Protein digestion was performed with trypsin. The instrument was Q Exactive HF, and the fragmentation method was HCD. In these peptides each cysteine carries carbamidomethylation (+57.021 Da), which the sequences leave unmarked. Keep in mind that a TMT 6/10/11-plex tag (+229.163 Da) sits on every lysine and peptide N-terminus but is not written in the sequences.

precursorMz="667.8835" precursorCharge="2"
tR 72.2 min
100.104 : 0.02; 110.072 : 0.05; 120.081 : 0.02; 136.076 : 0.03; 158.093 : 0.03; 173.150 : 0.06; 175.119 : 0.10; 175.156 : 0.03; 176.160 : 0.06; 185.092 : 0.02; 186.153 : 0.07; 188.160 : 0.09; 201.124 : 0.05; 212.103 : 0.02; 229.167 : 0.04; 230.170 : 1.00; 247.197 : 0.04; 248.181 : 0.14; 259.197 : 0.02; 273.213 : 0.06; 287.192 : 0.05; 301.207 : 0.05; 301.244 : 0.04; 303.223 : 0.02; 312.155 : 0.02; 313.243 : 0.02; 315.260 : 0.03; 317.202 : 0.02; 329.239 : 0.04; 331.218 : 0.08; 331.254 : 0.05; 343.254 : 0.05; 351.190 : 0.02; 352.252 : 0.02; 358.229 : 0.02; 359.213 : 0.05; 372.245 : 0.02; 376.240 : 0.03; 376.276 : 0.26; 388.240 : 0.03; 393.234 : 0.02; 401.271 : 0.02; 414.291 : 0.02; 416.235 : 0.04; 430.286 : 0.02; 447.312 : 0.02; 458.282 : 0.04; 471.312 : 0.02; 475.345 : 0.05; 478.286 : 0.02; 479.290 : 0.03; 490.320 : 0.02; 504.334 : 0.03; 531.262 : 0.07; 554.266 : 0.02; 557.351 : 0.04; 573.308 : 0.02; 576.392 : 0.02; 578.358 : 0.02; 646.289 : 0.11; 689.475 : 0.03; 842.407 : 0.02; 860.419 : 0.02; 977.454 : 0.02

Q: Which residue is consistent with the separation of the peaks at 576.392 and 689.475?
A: The distance between the peaks is 113.083, which fits the residue mass of leucine or isoleucine (L/I), 113.084.

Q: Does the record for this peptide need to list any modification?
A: No, there is none to report.

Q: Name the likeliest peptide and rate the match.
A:
- GEDDLTVK (prob. 99%)

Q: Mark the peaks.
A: 376.276 -> y1 +K, 475.345 -> y2 +V, 576.392 -> y3 +T, 689.475 -> y4 +L, 287.192 -> b1 +G, 416.235 -> b2 +E, 531.262 -> b3 +D, 646.289 -> b4 +D, 860.419 -> b6 +LT, 842.407 -> b6-H2O, 259.197 -> a1, 388.240 -> a2, 230.170 -> intact tag

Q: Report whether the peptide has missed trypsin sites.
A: Missed cleavages: none.

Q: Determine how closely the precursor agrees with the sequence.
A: A theoretical m/z of 667.8820 puts the error at +2.2 ppm.